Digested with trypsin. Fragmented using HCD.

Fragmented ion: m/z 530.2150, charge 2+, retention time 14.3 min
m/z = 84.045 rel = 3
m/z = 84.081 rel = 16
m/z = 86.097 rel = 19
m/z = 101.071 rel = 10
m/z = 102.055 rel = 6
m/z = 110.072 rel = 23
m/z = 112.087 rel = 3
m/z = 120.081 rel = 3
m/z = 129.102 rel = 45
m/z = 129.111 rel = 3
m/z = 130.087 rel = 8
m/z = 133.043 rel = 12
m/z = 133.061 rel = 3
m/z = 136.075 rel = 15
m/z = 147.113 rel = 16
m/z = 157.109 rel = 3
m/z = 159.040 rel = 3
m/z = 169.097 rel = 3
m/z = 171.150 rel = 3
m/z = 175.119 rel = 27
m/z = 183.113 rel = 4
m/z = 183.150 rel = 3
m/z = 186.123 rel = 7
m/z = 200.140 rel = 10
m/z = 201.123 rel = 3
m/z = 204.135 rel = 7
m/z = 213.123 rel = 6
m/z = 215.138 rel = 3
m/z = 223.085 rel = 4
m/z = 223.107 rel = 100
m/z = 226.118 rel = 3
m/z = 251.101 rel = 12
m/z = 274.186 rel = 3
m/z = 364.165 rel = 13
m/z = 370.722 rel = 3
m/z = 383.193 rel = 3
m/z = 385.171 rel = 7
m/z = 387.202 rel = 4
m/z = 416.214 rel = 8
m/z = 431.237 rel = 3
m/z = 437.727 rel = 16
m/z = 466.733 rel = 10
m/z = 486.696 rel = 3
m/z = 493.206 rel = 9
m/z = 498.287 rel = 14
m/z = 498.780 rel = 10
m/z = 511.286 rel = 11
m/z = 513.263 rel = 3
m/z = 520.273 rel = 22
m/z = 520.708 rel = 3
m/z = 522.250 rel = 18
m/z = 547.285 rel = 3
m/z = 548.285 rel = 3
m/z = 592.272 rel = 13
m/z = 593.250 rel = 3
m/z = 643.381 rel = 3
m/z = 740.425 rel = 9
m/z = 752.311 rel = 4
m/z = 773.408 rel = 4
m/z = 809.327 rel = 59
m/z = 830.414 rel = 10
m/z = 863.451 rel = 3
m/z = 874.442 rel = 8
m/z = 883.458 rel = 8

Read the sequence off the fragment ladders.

The neutral mass of the precursor (m/z 530.2150, 2+) is 1058.415 Da.

The y ions, taken from the C-terminus, build up from water plus a proton (19.018):
y1 147.113: +128.095 = K
y2 204.135: +57.022 = G
y3 364.165: +160.030 = C(+57.02)
y4 493.206: +129.041 = E
y5 592.272: +99.066 = V
y6 752.311: +160.039 = C(+57.02)
y7 809.327: +57.016 = G
Step from the last y ion to MH+: 250.10 = a gap that fits S + Y (order open)

These steps get as far as <gap 250.10>GC[+57.0215]VEC[+57.0215]GK, leaving the gaps open.

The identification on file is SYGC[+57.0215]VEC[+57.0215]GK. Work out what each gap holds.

- SY: calculated 250.095, observed 250.10
Its calculated mass is 1058.416 Da, and the precursor gives 1058.415.

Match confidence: secure, 99%
Peak labels:
- imm. E-H2O, 84.045
- imm. K-NH3, 84.081
- imm. E, 102.055
- y1-H2O, 129.102
- y1-NH3, 130.087
- imm. C(cam), 133.043
- imm. Y, 136.075
- y1, 147.113
- y2-H2O, 186.123
- y2, 204.135
- a2, 223.107
- b2, 251.101
- y3, 364.165
- y8^2, 486.696
- y4, 493.206
- y5, 592.272
- y6, 752.311
- y7, 809.327